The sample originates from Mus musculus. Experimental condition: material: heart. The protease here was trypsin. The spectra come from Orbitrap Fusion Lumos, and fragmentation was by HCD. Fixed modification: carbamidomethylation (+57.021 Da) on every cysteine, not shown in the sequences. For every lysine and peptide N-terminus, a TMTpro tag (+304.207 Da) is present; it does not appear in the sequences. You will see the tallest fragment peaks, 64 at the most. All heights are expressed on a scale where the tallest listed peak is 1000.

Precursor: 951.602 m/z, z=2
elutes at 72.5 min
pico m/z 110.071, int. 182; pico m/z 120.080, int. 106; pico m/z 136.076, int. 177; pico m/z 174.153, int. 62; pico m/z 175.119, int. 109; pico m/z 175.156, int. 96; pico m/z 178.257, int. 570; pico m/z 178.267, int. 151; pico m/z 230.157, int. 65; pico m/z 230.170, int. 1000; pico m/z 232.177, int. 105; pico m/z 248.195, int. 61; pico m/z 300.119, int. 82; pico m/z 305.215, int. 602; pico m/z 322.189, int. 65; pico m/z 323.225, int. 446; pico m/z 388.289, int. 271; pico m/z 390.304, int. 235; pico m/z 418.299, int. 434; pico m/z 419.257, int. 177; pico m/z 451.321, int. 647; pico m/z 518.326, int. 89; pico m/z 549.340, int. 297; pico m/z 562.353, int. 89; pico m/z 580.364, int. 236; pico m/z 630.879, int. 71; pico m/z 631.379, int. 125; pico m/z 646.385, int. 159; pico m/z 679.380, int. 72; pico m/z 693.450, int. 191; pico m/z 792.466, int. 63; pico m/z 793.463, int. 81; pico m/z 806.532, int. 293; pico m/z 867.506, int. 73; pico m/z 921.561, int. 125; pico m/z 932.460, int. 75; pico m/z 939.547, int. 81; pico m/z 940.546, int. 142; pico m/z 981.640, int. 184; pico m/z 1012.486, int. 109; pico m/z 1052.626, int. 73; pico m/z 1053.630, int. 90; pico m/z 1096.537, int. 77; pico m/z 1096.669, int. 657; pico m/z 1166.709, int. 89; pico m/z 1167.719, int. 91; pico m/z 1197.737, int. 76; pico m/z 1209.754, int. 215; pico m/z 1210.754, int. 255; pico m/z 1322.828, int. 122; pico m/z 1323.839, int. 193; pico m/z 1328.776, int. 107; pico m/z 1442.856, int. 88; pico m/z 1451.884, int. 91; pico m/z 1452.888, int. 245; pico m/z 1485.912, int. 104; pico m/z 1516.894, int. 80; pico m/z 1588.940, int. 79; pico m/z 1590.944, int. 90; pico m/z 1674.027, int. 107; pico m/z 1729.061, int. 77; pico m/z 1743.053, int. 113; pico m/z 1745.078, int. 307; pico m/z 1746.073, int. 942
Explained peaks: y1 +K (451.321), y2 +E (580.364), y3 +L (693.450), y4 +I (806.532), y5 +D (921.561), b1 +I (418.299), b2 +M (549.340), b3 +K (981.640), b4 +D (1096.669), b5 +I (1209.754), b6 +L (1322.828), b7 +E (1451.884), y2-18 (562.353), a1 (390.304), internal-MKD (679.380), internal-MKDI (792.466), intact tag (305.215), b5 13C (1210.754), b6 13C (1323.839)
Candidates, best first:
  IMKDILEK	0.99
Modified residues: only the fixed ones
Molecular formula: C68[13C]21H155N13[15N]6O22S
Protein: Heat shock protein HSP 90-alpha (Hsp90aa1, P07901)
Protein positions: 575-582
Taxon: Mus musculus
Residues whose order the peaks leave open: none